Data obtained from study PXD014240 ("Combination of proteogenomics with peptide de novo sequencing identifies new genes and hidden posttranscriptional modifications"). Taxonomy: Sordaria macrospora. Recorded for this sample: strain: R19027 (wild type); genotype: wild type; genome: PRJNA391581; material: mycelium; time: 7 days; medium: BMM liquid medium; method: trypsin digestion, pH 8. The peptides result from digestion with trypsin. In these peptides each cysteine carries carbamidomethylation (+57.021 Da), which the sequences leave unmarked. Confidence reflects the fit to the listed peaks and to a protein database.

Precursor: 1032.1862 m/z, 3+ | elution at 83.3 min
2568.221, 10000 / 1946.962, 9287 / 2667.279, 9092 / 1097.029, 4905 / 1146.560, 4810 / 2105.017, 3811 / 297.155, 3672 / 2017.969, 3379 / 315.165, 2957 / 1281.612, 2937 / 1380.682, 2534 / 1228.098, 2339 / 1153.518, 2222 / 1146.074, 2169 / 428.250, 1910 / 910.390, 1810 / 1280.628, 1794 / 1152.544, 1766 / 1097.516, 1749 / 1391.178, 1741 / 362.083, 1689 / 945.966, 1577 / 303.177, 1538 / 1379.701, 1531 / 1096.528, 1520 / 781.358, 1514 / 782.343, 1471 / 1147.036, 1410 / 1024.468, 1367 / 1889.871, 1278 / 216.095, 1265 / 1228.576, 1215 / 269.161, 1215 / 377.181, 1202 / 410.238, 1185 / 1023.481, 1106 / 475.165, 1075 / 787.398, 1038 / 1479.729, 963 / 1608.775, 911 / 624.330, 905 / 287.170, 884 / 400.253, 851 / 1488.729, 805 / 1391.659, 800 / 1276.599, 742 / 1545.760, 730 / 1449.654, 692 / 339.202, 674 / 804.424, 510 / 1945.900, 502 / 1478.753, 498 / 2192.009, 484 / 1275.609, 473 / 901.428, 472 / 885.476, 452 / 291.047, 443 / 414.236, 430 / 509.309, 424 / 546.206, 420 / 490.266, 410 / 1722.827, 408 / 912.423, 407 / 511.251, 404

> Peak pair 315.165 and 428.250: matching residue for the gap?
The two peaks differ by 113.085; this matches leucine or isoleucine (L/I), residue mass 113.084.

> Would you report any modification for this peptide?
No, none to report.

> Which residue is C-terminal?
R (arginine).

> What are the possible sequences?
  GASVIVNYVSSAGPANEVVKEIESYNNGAR: 99%

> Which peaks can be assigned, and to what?
b3 = 216.095; a4 = 287.170; b4-H2O = 297.155; y3 = 303.177; b4 = 315.165; internal VNY = 377.181; a5 = 400.253; b5-H2O = 410.238; b5 = 428.250; internal IVNY = 490.266; b6-H2O = 509.309; internal PANEV = 511.251; b7-NH3 = 624.330; y7 = 781.358; b8-NH3 = 787.398; b8 = 804.424; b9-H2O = 885.476; y8 = 910.390; y9 = 1023.481; y21++ = 1096.528; y22++ = 1146.074; y24-H2O++ = 1275.609; y11 = 1280.628; y12 = 1379.701; y13 = 1478.753; y18 = 1946.962; y19 = 2017.969; y20 = 2105.017; y24 = 2568.221; y25 = 2667.279

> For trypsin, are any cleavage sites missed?
1 left uncut: after K20.

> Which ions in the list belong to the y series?
y3, y7, y8, y9, y11, y12, y13, y18, y19, y20, y21, y22, y24 and y25.

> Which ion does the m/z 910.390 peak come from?
m/z 910.390 is labelled y8, which refers to the last 8 residues (ESYNNGAR), charge 1+.